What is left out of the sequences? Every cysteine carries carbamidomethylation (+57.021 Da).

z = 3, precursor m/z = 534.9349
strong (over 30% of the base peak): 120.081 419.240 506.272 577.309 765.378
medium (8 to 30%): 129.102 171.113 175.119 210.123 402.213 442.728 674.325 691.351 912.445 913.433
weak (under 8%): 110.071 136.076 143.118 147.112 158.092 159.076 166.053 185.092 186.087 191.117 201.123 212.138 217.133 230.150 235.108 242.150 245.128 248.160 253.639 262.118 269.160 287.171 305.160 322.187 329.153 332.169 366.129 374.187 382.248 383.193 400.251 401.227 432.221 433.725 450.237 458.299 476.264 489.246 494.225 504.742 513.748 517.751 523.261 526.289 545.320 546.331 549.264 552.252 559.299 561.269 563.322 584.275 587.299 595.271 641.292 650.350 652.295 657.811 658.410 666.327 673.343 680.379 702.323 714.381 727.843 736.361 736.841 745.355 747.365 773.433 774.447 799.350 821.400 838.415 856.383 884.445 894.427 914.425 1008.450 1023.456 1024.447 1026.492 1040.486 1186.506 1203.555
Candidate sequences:
- LGTKYSDFNASPFR, 99%
Mods: none
Elemental formula: C73H107N19O22
Theoretical neutral mass: 1601.7838 Da
Backbone bonds with an ion: 13 of 13
Order not fixed by the main ion series: none
Peak identities:
Imm-F 120.081
Imm-Y 136.076
a2 143.118
y1-NH3 158.092
internal GT 159.076
b2 171.113
y1 175.119
internal SP 185.092
internal NA 186.087
y3++ 210.123
internal TK-H2O 212.138
internal TK 230.150
y4-NH3++ 245.128
y4++ 253.639
internal FN 262.118
internal GTK-H2O 269.160
internal GTK 287.171
y2-NH3 305.160
y2 322.187
internal YSD 366.129
b7-H2O++ 374.187
b4-H2O 382.248
b7++ 383.193
b4 400.251
y3-H2O 401.227
y3-NH3 402.213
y3 419.240
internal GTKY 450.237
y4-NH3 489.246
internal KYSD 494.225
b9-H2O++ 504.742
y4 506.272
b9++ 513.748
b10++ 549.264
y5-H2O 559.299
b5 563.322
y5 577.309
b11-NH3++ 584.275
b6 650.350
y11-NH3++ 657.811
y11++ 666.327
y6-H2O 673.343
y6-NH3 674.325
y6 691.351
y13-NH3++ 736.841
y13++ 745.355
b7-H2O 747.365
b7 765.378
y7-NH3 821.400
y7 838.415
a8 884.445
b8-H2O 894.427
b8 912.445
y9-NH3 1023.456
b9 1026.492
y9 1040.486
y10-NH3 1186.506

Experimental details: Sample details: run type: standard. MS/MS fragmentation: HCD. Origin: chemical peptide synthesis.